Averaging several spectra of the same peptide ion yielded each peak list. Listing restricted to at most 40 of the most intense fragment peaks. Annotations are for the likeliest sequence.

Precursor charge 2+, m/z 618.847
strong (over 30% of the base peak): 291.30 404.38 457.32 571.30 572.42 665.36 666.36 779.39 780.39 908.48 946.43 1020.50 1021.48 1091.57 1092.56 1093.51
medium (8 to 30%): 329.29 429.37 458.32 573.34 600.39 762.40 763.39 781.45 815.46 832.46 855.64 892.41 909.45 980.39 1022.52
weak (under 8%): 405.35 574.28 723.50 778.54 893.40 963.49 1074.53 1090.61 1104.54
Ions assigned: 291.30 (y1), 329.29 (b2), 404.38 (y2), 405.35 (y2 M+1), 429.37 (a3), 457.32 (b3), 458.32 (b3 M+1), 572.42 (b4), 573.34 (b4 M+1), 665.36 (y4), 762.40 (y5-18), 763.39 (y5-17), 780.39 (y5), 781.45 (y5 M+1), 815.46 (b6-18), 908.48 (y6), 909.45 (y6 M+1), 946.43 (b7), 1021.48 (y7), 1022.52 (y7 M+1)
Ranked matches:
1) [iTRAQ4plex]-ALQN[Deamidated]TC[Carbamidomethyl]LK[iTRAQ4plex] - 0.85
2) [iTRAQ4plex]-ALQ[Deamidated]NTC[Carbamidomethyl]LK[iTRAQ4plex] - 0.15
Modified residues: an iTRAQ 4-plex tag on the N-terminus, deamidation on N4, carbamidomethylation on C6 and an iTRAQ 4-plex tag on K8
Calculated mass: 1235.6787 Da
Share of listed intensity explained: 56%
Stretches of unproven order: T5-C6

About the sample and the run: The sample was prepared from Arabidopsis thaliana. The fragmentation method was CID. Expect fragment mass errors of up to 0.5 m/z.